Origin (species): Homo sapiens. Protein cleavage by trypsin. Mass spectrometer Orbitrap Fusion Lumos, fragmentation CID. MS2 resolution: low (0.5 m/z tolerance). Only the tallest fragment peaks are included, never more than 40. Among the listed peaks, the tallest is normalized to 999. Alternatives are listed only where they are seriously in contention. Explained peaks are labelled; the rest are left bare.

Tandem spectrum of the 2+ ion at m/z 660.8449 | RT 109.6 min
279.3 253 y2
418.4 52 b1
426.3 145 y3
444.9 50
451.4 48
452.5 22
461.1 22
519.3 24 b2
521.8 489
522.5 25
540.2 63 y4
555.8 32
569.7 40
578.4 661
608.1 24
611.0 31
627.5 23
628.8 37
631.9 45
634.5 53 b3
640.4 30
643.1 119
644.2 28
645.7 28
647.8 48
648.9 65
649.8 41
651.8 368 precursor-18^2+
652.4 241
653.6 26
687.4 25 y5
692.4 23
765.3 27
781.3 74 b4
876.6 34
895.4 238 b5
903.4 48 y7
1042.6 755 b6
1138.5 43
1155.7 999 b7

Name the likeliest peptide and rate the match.
* [TMTpro]-LTDFNFLM[Oxidation] - 0.99